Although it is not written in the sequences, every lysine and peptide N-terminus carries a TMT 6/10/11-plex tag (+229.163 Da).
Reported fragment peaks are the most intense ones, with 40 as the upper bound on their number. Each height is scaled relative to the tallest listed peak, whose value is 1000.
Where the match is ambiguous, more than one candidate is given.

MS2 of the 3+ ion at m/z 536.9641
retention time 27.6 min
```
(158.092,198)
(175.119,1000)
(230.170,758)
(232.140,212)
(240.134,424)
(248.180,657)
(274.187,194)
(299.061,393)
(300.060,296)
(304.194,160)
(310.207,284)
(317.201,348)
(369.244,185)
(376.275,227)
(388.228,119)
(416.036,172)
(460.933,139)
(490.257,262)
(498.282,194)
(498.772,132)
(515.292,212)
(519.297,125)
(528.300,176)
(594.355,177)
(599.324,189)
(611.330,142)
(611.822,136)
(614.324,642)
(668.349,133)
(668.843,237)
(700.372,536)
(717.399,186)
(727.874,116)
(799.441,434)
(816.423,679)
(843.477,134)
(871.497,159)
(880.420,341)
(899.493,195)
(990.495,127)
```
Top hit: RPQQQQPENVR - 0.90
Modified residues: only the fixed ones | Precursor error: +0.6 ppm | Explained intensity: 31% | Bonds covered: 4 of 10 | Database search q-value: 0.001 | Measured neutral mass: 1607.870 Da | Order not shown by the fragments: R1-Q6, P7-E8
Explained peaks:
y1-NH3	158.092
y1	175.119
cleaved tag	230.170
y2	274.187
y3	388.228
b6++	498.282
b3-NH3	594.355
b8++	611.330
y5	614.324
b9++	668.349

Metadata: The analysed material came from Drosophila melanogaster. Sample details: run type: fraction series; strain: w1118; material: thorax (skeletal muscle), male; mixed conditions: age 1 week and 8 weeks; fraction: 3. The digesting enzyme was trypsin. Data were collected with HCD fragmentation on Orbitrap Fusion.